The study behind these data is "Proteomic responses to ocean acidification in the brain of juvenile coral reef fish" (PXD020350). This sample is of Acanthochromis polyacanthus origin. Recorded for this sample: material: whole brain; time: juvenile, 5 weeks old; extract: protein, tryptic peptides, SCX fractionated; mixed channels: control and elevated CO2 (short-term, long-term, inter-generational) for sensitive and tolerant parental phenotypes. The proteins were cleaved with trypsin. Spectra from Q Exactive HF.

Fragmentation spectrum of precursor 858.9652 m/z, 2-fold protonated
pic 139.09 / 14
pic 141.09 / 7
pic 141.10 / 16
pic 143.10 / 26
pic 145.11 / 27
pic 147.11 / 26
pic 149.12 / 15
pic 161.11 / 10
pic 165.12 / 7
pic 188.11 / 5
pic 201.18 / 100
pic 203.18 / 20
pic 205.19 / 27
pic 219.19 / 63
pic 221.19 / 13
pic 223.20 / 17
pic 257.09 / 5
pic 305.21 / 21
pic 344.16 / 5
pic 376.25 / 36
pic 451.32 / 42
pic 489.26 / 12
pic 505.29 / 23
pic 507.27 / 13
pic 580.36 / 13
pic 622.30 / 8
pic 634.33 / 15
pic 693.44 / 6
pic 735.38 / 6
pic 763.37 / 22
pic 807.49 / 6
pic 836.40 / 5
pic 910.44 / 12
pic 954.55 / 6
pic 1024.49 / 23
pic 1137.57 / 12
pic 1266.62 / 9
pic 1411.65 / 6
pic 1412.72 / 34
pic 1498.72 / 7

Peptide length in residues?
Number of residues: 9.

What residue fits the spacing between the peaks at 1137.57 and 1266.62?
The distance between the peaks is 129.05, which fits the residue mass of glutamate (E), 129.04.

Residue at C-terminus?
K = lysine.

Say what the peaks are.
intact tag 305.21
b1+ 376.25
y1+ 451.32
b2+ 505.29
y2+ 580.36
b3+ 634.33
y3+ 693.44
a4+ 735.38
b4+ 763.37
y4+ 807.49
b5+ 910.44
y5+ 954.55
b6+ 1024.49
b7+ 1137.57
b8+ 1266.62

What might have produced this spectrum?
[iTRAQ8plex]-AEEEFNIEK[iTRAQ8plex], very high

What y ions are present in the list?
y1, y2, y3, y4 and y5.